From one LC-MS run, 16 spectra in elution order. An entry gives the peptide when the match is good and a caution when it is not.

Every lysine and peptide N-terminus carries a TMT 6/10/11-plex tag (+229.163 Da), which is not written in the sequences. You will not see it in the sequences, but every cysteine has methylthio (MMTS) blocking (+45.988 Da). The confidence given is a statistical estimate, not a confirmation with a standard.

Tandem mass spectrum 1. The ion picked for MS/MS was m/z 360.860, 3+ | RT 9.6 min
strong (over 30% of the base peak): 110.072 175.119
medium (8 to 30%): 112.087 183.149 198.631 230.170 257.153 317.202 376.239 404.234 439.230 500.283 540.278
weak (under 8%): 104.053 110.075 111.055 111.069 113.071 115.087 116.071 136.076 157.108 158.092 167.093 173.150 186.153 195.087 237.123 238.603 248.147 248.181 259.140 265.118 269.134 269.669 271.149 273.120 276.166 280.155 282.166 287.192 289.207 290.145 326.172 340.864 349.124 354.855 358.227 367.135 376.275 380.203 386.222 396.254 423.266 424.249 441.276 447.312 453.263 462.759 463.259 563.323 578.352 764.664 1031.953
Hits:
  SSHTYTR - 0.90
Marked peaks: [(110.072, "immonium H"), (175.119, "y1"), (230.170, "intact tag"), (112.087, "immonium R-17"), (404.234, "b2"), (376.239, "a2"), (317.202, "b1"), (439.230, "y3"), (540.278, "y4"), (354.855, "parent-18^3"), (158.092, "y1-17"), (276.166, "y2"), (259.140, "y2-17"), (237.123, "internal TY-28"), (136.076, "immonium Y"), (386.222, "b2-18"), (289.207, "a1"), (271.149, "b3^2"), (265.118, "internal TY"), (157.108, "y1-18")]

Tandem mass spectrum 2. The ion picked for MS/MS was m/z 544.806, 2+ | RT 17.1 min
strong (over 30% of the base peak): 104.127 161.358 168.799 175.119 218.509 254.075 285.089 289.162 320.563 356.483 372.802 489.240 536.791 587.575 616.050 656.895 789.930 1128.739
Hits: not identified

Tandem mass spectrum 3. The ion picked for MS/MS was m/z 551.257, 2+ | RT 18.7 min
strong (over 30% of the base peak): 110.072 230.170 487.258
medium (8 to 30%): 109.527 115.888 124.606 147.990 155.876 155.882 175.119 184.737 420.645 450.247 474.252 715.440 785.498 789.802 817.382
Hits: no confident match

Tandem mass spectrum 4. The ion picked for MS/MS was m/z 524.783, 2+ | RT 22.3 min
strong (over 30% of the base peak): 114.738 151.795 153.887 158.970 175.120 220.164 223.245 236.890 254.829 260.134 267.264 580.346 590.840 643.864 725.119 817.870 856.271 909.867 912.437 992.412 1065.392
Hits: no peptide assigned

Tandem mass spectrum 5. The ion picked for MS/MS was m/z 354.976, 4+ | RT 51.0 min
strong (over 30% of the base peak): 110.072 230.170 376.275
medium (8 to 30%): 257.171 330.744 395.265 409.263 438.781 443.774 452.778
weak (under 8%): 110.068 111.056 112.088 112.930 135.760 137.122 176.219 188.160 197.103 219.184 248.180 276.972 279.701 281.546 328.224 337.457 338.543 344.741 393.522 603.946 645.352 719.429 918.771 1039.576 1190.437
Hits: unidentified

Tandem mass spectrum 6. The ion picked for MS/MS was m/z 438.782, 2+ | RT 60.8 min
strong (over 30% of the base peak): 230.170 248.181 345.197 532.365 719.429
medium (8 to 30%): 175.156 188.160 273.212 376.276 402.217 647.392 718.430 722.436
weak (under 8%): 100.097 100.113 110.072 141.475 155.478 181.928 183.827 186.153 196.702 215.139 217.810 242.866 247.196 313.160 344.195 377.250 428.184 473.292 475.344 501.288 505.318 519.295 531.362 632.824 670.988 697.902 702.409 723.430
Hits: no reliable match

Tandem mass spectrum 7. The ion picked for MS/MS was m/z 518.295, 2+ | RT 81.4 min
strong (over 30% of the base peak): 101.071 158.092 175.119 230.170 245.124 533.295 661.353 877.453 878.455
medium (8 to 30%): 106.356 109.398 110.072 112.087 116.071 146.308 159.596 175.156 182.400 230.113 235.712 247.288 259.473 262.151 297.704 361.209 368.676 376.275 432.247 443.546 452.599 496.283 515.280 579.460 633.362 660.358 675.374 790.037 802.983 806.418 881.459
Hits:
  MATQISR - 0.90
Marked peaks: [(175.119, "y1"), (230.170, "intact tag"), (533.295, "b3"), (661.353, "b4"), (101.071, "immonium Q"), (158.092, "y1-17"), (245.124, "y2-17"), (675.374, "y6"), (361.209, "b1"), (112.087, "immonium R-17"), (262.151, "y2"), (432.247, "b2"), (515.280, "b3-18"), (230.113, "internal TQ"), (633.362, "a4")]

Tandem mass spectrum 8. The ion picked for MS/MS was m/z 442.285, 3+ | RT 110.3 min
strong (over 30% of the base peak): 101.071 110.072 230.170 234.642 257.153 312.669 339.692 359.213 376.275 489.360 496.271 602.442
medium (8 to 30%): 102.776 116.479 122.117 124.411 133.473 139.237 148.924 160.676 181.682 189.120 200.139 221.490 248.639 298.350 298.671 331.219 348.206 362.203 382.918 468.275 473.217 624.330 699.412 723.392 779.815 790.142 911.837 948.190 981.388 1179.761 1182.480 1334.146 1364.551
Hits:
  EHQVLIK - 0.90
Marked peaks: [(101.071, "immonium Q"), (376.275, "y1"), (496.271, "b2"), (312.669, "b3^2"), (359.213, "b1"), (489.360, "y2"), (110.072, "immonium H"), (602.442, "y3"), (230.170, "intact tag"), (624.330, "b3"), (362.203, "b4^2"), (331.219, "a1"), (468.275, "a2"), (248.639, "b2^2"), (723.392, "b4")]

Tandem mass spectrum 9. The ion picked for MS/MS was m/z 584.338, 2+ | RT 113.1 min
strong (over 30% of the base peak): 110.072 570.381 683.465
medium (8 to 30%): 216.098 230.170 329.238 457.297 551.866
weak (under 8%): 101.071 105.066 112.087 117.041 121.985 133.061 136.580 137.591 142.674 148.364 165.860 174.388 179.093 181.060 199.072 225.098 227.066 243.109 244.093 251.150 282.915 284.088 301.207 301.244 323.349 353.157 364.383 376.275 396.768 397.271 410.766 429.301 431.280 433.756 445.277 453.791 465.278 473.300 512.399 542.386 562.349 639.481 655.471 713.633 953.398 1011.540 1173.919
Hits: no confident match

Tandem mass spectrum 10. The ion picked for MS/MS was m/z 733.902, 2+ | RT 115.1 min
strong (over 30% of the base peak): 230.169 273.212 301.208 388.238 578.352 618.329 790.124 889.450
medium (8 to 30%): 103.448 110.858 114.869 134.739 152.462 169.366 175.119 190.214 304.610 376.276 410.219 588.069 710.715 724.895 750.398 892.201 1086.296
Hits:
  ASTEVGDMAK - 0.90
Marked peaks: [(230.169, "intact tag"), (301.208, "b1"), (889.450, "b7"), (273.212, "a1"), (578.352, "y3"), (618.329, "b4"), (388.238, "b2"), (376.276, "y1"), (724.895, "parent-18^2"), (750.398, "y5")]

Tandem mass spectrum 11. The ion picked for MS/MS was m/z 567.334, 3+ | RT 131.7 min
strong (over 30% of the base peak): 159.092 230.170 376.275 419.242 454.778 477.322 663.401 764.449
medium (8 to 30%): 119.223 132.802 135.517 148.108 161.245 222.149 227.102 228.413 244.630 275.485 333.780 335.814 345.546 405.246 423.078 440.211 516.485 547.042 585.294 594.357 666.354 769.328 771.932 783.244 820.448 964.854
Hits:
  GRPAPEVTWTK - 0.80
Marked peaks: [(230.170, "intact tag"), (477.322, "y2"), (376.275, "y1"), (159.092, "immonium W"), (419.242, "b6^2"), (663.401, "y3"), (764.449, "y4"), (820.448, "b6-17"), (594.357, "b4-17"), (222.149, "b2^2")]

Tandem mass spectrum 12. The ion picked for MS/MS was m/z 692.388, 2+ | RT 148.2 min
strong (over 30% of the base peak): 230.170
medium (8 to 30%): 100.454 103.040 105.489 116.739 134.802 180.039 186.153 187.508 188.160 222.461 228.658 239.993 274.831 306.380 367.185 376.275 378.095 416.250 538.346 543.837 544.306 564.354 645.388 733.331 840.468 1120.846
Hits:
  WQFESTK - 0.55
Marked peaks: [(230.170, "intact tag"), (416.250, "b1"), (564.354, "y3"), (376.275, "y1"), (840.468, "y5"), (544.306, "b2")]

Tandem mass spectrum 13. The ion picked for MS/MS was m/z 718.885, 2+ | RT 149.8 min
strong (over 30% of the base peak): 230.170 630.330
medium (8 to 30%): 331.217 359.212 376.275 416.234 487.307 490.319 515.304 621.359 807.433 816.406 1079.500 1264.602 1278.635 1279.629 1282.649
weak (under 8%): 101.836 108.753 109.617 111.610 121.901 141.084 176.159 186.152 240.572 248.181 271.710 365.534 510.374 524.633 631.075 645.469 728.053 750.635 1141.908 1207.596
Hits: unassigned

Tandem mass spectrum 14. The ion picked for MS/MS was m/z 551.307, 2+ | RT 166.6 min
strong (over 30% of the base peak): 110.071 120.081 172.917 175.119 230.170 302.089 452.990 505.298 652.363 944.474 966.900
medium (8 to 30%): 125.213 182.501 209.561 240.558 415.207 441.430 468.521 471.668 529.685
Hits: unidentified

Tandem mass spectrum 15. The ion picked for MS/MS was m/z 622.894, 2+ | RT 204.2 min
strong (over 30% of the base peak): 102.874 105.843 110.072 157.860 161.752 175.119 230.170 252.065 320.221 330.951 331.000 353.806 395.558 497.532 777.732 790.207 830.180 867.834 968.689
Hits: unknown

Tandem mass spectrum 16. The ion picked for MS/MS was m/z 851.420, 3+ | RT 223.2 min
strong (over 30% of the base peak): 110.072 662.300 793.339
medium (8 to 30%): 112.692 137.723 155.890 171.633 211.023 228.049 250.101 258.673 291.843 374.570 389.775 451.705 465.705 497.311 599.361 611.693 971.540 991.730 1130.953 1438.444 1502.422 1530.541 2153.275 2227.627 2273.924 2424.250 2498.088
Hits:
  MGEDMHTIGFGIYEVPEELR - 0.60
Marked peaks: [(110.072, "immonium H"), (793.339, "b5"), (662.300, "b4"), (465.705, "b6^2")]

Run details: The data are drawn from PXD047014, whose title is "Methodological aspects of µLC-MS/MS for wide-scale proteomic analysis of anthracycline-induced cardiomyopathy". Sample organism: Oryctolagus cuniculus. The study tests whether microflow LC-MS/MS can replace nanoflow LC-MS/MS for deep TMT-based proteomics, applied to rabbit left ventricular myocardium from severe daunorubicin-induced cardiomyopathy. Three daunorubicin-treated and three saline control rabbits were TMT-labelled, pooled, and analysed after 1D or 2D (high-pH fractionation) separation. The sample: strain: New Zealand White; material: left ventricular myocardium; tmt channels: daunorubicin-treated and saline control, 3 animals each. Protease used: trypsin. How were the spectra acquired? On Q Exactive, using HCD.